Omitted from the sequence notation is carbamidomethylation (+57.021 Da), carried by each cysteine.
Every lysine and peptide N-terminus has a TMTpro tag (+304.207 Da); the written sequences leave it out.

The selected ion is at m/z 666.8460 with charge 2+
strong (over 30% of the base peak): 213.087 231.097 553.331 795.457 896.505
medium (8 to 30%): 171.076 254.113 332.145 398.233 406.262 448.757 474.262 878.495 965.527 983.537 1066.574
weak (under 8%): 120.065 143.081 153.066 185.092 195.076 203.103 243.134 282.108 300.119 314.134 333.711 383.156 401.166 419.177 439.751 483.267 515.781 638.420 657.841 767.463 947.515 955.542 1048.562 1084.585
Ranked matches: {"TFLETSTET": 0.99}
Theoretical neutral mass: 1331.6781 Da | Precursor error: -0.5 ppm | Precursor neutral mass: 1331.677 Da | Termini: one end was not made by the enzyme | Order taken from the database: L3-E4
Identified fragments:
- 120.065: y_1
- 231.097: y_2-H2O
- 243.134: int(LE)
- 332.145: y_3-H2O
- 406.262: b_1
- 419.177: y_4-H2O
- 553.331: b_2
- 638.420: a_3
- 657.841: precursor-H2O(2+)
- 767.463: a_4
- 795.457: b_4
- 878.495: b_5-H2O
- 896.505: b_5
- 955.542: a_6
- 965.527: b_6-H2O
- 983.537: b_6
- 1066.574: b_7-H2O
- 1084.585: b_7

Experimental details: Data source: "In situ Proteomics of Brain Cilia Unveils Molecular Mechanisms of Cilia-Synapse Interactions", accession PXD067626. Material from Mus musculus was analysed. Recorded for this sample: extract: streptavidin-enriched biotinylated proteins; fraction: fraction 3. The peptides come from proteins digested with trypsin. Acquired with HCD fragmentation.